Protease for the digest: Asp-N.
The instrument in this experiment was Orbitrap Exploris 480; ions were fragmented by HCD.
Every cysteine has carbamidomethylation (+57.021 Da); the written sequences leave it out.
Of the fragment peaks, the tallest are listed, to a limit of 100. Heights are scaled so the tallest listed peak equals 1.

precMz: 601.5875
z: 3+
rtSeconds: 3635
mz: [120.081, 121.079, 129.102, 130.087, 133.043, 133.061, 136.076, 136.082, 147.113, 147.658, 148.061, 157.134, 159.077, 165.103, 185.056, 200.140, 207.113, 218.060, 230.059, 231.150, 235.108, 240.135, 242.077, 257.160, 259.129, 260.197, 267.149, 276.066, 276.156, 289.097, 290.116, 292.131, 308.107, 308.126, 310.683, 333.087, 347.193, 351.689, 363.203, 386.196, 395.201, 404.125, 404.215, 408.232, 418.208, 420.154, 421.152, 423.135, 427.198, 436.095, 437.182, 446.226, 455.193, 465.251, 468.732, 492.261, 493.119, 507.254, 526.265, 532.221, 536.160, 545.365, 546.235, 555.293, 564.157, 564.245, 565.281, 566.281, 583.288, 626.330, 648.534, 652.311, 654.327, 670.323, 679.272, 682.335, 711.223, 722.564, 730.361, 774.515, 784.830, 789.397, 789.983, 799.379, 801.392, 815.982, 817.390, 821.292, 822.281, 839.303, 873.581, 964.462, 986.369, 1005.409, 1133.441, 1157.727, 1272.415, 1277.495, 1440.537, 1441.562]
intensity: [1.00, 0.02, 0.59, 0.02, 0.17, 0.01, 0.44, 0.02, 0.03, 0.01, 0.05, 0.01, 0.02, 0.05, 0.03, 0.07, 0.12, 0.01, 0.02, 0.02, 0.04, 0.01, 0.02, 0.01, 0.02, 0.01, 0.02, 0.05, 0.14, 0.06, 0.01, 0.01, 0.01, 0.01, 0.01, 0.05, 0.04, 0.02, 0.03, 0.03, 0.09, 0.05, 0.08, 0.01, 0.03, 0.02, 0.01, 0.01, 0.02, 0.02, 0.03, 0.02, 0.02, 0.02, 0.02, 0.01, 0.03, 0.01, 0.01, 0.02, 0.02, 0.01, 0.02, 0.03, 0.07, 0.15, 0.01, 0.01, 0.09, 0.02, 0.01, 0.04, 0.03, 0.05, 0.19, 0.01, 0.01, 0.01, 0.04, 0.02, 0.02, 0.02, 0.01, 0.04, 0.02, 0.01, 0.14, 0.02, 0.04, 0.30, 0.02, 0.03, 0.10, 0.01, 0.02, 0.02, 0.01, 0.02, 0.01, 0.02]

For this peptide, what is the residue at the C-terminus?
Glutamate, E.

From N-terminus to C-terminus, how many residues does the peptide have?
15 residues long.

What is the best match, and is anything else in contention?
YAKYGSFFCDCGAKE (confidence 99%)

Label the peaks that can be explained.
120.081: Imm-F; 133.043: Imm-C(cam); 136.076: Imm-Y; 148.061: y1; 200.140: AK internal; 207.113: a2; 218.060: CG internal; 235.108: b2; 257.160: GAK internal; 259.129: y2-NH3; 276.066: CD internal; 276.156: y2; 289.097: CGA internal; 290.116: YGS-H2O internal; 292.131: GSF internal; 308.107: FC internal; 308.126: YGS internal; 333.087: DCG internal; 347.193: y3; 363.203: b3; 404.125: DCGA internal; 404.215: y4; 420.154: y7++; 423.135: FCD internal; 436.095: CDC internal; 455.193: YGSF internal; 493.119: CDCG internal; 526.265: b4; 546.235: y5-H2O; 555.293: a5; 564.245: y5; 565.281: b5-H2O; 583.288: b5; 652.311: b6-H2O; 670.323: b6; 679.272: y6; 784.830: y13++; 789.397: a7; 799.379: b7-H2O; 817.390: b7; 821.292: y7-H2O; 822.281: y7-NH3; 839.303: y7; 964.462: b8; 986.369: y8; 1133.441: y9; 1277.495: y11

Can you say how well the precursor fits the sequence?
Error in ppm: -1.8 (calculated m/z 601.5886).

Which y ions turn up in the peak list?
y1, y2, y3, y4, y5, y6, y7, y8, y9, y11 and y13.

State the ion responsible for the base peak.
The peak at m/z 120.081 is Imm-F: the immonium ion of phenylalanine.

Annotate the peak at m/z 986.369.
m/z 986.369 is y8: the last 8 residues (FCDCGAKE), charge 1+.